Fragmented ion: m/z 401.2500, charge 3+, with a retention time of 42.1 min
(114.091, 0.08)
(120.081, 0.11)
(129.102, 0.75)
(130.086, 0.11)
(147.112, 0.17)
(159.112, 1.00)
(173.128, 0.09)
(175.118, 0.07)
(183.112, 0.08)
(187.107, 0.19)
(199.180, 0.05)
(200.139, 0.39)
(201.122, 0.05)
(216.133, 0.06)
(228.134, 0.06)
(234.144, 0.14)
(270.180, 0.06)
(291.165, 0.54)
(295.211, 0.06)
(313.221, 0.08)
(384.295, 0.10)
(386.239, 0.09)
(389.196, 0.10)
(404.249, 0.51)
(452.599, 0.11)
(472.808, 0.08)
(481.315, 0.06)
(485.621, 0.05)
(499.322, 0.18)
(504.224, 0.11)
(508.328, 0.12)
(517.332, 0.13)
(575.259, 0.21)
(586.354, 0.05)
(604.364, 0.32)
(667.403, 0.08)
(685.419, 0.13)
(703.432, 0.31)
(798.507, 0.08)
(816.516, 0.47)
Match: (carb)-VSRLVSLIGSK (confidence 90%)
PTMs: carbamylation on the N-terminus
Precursor error: +7.6 ppm
Source protein: Proteasome subunit alpha type-1 (PSMA1, P25786)
Precursor neutral mass: 1200.728 Da
Fragment ions:
147.11  y1
234.14  y2
291.17  y3
404.25  y4
517.33  y5
604.36  y6
703.43  y7
816.52  y8
129.10  y1-H2O
130.09  y1-NH3
216.13  y2-H2O
386.24  y4-H2O
499.32  y5-H2O
586.35  y6-H2O
685.42  y7-H2O
798.51  y8-H2O
159.11  int. VS-CO
173.13  int. SL-CO
183.11  int. SL-H2O
187.11  int. VS
201.12  int. SL

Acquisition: Sample origin: Homo sapiens. Spectra were acquired by HCD fragmentation.